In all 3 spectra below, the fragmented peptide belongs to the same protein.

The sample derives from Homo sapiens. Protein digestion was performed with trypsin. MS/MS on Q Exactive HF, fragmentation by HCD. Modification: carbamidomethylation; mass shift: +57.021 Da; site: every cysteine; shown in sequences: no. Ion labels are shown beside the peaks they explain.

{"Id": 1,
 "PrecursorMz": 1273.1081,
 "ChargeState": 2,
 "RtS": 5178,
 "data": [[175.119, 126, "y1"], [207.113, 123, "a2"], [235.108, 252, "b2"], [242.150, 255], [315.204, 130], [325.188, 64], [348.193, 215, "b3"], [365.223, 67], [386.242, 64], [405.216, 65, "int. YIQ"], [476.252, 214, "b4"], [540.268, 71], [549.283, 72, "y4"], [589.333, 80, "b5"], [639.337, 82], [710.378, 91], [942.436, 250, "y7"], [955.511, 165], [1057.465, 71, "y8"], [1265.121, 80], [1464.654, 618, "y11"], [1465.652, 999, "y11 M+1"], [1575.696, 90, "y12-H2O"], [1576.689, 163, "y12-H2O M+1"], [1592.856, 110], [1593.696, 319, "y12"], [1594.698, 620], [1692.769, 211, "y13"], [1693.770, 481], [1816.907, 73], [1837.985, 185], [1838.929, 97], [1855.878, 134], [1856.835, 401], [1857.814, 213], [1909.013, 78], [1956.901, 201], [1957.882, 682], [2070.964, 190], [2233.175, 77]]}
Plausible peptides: {"AYIQITYVEPYFDTYEMKDR": "99%"}

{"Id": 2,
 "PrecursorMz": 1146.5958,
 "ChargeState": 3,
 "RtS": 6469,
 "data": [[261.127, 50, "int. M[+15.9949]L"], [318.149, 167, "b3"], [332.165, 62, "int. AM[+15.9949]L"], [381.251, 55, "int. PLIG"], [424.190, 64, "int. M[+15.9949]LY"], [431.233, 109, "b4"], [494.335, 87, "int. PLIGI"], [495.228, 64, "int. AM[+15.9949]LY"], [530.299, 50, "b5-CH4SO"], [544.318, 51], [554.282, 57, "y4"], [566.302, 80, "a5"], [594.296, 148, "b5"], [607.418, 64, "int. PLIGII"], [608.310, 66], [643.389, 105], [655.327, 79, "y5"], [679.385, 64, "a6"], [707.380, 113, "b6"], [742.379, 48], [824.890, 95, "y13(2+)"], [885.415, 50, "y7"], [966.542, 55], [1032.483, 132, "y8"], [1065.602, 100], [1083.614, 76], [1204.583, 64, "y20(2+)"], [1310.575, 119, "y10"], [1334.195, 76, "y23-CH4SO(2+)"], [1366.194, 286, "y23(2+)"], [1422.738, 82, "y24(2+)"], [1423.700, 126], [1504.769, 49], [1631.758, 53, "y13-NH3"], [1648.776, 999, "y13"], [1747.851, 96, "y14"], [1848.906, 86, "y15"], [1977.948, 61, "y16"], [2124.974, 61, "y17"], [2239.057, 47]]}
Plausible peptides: {"VAM[+15.9949]LYLPLIGIIM[+15.9949]ETVPQLYDFTETHNQR": "99%"}

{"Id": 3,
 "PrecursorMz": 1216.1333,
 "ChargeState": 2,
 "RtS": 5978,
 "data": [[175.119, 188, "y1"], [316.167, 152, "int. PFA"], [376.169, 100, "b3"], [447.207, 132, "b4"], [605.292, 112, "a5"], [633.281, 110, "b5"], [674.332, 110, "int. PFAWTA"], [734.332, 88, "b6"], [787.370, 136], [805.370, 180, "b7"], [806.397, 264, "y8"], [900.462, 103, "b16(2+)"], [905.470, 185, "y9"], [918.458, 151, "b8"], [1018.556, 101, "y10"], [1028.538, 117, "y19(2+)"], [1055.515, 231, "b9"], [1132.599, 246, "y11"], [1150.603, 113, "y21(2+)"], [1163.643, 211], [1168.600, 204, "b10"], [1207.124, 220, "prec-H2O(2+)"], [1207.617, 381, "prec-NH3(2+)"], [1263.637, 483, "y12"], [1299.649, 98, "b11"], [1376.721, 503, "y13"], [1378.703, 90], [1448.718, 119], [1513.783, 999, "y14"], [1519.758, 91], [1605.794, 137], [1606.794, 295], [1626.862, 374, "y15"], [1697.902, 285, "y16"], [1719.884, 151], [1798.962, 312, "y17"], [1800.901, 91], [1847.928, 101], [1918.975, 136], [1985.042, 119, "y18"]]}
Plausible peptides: {"MPFAWTAIHLMNIVSSAGSLER": "90%"}

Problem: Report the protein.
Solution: Dedicator of cytokinesis protein 7 (DOCK7, Q96N67).